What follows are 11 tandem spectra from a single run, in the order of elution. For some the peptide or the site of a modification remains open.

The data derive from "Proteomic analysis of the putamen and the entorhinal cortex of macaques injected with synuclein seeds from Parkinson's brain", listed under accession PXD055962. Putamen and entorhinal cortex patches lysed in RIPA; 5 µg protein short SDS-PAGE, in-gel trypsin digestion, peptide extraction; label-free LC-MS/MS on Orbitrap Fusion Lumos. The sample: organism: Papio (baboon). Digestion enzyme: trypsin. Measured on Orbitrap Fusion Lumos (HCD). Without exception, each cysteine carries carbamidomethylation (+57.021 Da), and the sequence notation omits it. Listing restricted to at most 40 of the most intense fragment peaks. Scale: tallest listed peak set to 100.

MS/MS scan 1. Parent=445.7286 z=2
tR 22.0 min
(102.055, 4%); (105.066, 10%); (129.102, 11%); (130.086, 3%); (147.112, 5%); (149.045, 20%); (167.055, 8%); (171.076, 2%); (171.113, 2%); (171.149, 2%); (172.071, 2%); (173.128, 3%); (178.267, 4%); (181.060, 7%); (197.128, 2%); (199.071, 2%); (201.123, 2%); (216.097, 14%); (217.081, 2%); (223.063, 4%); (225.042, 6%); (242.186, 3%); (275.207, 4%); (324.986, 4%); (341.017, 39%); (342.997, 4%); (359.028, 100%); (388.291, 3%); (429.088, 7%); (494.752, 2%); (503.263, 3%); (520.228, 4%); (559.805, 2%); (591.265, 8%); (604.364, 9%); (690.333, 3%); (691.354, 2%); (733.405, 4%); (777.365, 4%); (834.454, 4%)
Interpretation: TVVQGCAR (90%)
Matched peaks: 173.128: a2, 201.123: b2, 591.265: y5, 690.333: y6

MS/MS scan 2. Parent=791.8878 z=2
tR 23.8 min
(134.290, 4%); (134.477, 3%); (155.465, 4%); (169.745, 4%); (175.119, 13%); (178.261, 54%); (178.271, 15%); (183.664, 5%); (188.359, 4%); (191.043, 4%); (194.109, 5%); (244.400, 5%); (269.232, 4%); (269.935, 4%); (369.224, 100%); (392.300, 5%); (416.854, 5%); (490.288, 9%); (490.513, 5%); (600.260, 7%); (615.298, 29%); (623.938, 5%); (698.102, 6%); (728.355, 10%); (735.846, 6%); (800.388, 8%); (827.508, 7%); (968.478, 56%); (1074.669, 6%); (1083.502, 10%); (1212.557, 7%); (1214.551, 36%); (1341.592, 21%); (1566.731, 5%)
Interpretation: LKEEDPATGTGDPPR (99%)
Matched peaks: 175.119: y1, 369.224: y3, 615.298: b5, 800.388: y8, 968.478: y10, 1083.502: y11, 1212.557: y12, 1214.551: b12, 1341.592: y13

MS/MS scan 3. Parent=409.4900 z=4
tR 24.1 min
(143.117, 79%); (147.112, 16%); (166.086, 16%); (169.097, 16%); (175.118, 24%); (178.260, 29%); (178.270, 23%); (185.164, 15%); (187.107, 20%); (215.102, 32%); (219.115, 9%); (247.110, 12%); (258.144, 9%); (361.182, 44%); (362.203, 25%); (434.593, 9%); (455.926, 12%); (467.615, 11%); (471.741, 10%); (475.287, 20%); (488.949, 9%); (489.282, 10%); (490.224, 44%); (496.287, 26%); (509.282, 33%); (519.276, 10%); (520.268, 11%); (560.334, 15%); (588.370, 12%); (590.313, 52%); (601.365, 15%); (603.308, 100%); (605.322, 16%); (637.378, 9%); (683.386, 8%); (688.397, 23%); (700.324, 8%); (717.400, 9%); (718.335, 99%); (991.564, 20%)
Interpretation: GLVM(ox)VKPGSIKPHQK (99%)
Matched peaks: 143.117: a2, 147.112: y1, 258.144: y2-NH3, 455.926: y12^3, 488.949: y13^3, 489.282: y13^3 13C, 496.287: y9^2, 509.282: y4, 560.334: y10^2, 637.378: y5, 683.386: y12^2, 991.564: y9
Further peaks fit a co-eluting peptide: VDLEGER/2 at m/z 409.21, with 175.118: y1, 215.102: b2, 361.182: y3, 490.224: y4, 603.308: y5, 718.335: y6

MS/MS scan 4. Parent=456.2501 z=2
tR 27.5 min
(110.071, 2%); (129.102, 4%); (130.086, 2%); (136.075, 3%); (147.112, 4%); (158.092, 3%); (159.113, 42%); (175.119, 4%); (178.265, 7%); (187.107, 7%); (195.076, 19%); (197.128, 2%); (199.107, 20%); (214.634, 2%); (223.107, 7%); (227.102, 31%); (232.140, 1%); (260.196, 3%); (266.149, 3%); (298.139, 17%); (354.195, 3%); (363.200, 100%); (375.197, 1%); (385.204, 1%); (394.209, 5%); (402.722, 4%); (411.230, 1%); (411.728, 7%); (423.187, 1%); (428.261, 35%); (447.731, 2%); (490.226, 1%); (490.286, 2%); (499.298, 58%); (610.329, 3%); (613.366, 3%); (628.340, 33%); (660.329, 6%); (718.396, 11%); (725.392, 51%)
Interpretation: SVPEAPVGR (99%)
Matched peaks: 158.092: y1-NH3, 159.113: a2, 175.119: y1, 187.107: b2, 197.128: internal VP, 199.107: internal PE-CO, 214.634: y4^2, 227.102: internal PE, 232.140: y2, 266.149: b3-H2O, 298.139: internal PEA, 354.195: y7-H2O^2, 363.200: y7^2, 411.230: y4-NH3, 428.261: y4, 499.298: y5, 610.329: y6-H2O, 628.340: y6, 725.392: y7

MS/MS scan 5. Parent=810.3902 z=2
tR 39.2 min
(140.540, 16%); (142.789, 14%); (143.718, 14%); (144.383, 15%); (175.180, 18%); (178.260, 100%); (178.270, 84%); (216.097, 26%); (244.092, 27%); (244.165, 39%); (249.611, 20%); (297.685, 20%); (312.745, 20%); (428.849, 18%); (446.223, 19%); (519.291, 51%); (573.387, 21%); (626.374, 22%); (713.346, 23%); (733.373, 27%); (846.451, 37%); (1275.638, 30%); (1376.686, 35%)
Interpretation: NETGGSEVLTSVSDPK (90%)
Matched peaks: 216.097: a2, 244.092: b2, 244.165: y2, 446.223: y4, 733.373: y7, 846.451: y8, 1275.638: y13, 1376.686: y14

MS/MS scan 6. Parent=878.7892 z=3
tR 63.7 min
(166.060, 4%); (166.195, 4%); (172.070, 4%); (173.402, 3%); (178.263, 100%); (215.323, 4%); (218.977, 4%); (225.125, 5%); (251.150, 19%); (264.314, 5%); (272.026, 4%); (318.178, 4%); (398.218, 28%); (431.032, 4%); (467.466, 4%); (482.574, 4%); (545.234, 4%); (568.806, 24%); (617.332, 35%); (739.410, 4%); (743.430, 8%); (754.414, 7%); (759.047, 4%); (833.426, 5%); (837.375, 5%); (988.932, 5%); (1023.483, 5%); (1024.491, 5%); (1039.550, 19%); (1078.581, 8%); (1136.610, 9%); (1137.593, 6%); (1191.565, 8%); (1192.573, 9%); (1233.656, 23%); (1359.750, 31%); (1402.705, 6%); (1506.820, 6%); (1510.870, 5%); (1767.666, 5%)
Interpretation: EPPPAYEAPAPAPLPPPSAPSLQPSR (60%); else something else (40%)
Matched peaks: 568.806: y11^2, 617.332: y12^2, 837.375: b8-H2O, 1023.483: b10, 1024.491: b10 13C, 1039.550: y10, 1136.610: y11, 1191.565: b12, 1192.573: b12 13C, 1233.656: y12
Further peaks fit a co-eluting peptide: IHFPLATYAPVISAEK/2 at m/z 878.98, with 251.150: b2, 398.218: b3, 743.430: y7, 1078.581: y10, 1359.750: y13, 1506.820: y14

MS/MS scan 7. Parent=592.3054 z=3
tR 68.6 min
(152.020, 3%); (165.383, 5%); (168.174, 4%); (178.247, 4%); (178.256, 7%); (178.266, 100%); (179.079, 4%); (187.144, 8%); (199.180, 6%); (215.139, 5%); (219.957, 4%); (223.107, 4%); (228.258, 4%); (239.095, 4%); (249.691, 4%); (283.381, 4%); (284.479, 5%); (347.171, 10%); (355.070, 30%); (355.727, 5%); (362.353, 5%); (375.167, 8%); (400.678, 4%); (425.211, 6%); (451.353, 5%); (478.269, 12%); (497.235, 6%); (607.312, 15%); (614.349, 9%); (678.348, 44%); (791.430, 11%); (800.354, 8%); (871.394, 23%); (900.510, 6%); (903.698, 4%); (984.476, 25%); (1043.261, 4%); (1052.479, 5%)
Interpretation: GPGYPQAEALLAEAM(ox)LK (90%)
Matched peaks: 347.171: a4, 375.167: b4, 478.269: y4, 497.235: internal PQAEA, 607.312: y5, 614.349: y6-CH4SO, 678.348: y6, 791.430: y7, 800.354: b8, 871.394: b9, 984.476: b10

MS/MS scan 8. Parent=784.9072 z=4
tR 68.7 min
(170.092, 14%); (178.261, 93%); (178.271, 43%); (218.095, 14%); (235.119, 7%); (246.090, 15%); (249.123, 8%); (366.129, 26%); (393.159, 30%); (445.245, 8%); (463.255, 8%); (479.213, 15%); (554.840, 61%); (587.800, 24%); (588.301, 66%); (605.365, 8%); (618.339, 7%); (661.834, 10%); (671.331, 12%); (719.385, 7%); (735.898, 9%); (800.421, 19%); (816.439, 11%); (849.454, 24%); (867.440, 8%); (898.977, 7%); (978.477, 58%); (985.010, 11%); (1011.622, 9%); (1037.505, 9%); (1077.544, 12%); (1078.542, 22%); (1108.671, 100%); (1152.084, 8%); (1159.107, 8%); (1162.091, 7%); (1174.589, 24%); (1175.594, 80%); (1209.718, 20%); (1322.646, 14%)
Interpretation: EGTSVPHIYAIGDVVEGRPELTPTAIMAGR (60%); else something else (40%)
Matched peaks: 618.339: y6, 719.385: y7, 816.439: y8, 849.454: y16^2, 985.010: y19^2, 1037.505: b10-H2O, 1152.084: b22-H2O^2, 1322.646: b13-H2O

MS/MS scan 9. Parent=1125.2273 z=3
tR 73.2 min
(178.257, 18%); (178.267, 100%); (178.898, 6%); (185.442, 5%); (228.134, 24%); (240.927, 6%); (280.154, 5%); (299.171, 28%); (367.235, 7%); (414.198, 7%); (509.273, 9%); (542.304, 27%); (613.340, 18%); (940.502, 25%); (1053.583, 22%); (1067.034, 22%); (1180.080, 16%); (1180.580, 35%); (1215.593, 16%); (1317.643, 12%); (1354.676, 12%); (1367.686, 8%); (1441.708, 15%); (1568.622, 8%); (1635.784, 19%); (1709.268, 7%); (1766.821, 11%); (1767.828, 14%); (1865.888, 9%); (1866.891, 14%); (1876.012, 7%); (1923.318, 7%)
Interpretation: VQALNDVGFAPEPAVVMGHSGEDLPMVAPGNVR (90%)
Matched peaks: 228.134: b2, 299.171: b3, 367.235: internal PAVV, 414.198: internal ALND, 509.273: b5-NH3, 542.304: y5, 613.340: y6, 940.502: y9, 1053.583: y10, 1067.034: y21^2, 1180.080: y23^2, 1180.580: y23^2 13C, 1215.593: y24^2, 1317.643: y26^2, 1354.676: y13, 1441.708: y14, 1635.784: y16, 1766.821: y17, 1767.828: y17 13C, 1865.888: y18, 1866.891: y18 13C

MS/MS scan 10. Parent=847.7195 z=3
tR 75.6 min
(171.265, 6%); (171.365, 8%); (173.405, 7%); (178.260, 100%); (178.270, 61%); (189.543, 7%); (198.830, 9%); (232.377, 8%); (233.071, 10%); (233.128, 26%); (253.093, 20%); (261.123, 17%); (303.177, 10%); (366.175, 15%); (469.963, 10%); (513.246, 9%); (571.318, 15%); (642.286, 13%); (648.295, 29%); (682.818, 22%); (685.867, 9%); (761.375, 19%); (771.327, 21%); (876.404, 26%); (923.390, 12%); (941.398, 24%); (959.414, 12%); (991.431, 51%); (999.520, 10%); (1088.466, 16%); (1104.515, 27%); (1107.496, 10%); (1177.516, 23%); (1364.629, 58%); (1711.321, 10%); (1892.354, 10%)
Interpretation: DHLFEESTFAPYIDDLSEEQR (99%)
Matched peaks: 233.128: internal PY-CO, 253.093: b2, 261.123: internal PY, 303.177: y2, 366.175: b3, 513.246: b4, 642.286: b5, 648.295: y5, 682.818: y11^2, 761.375: y6, 771.327: b6, 876.404: y7, 941.398: b8-H2O, 959.414: b8, 991.431: y8, 1088.466: b9-H2O, 1104.515: y9, 1177.516: b10, 1364.629: y11

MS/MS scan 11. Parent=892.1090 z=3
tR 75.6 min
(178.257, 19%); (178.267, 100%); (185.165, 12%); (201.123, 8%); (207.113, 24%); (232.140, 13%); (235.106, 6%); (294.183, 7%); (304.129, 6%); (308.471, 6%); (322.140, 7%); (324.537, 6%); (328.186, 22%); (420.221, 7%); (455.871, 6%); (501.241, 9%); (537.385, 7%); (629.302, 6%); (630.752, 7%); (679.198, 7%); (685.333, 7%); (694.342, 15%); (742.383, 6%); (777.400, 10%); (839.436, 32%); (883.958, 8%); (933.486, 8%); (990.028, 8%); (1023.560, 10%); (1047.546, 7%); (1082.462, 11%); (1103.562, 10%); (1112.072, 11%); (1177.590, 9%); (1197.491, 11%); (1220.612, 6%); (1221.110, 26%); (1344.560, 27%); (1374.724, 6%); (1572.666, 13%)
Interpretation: SFSMQDLTLIRDEDALPLQGPDGR (90%)
Matched peaks: 207.113: a2, 232.140: y2, 235.106: b2, 304.129: b3-H2O, 322.140: b3, 420.221: y8^2, 501.241: y5, 629.302: y6, 742.383: y7, 839.436: y8, 933.486: y17^2, 990.028: y18^2, 1023.560: y10, 1047.546: y19^2, 1220.612: y22^2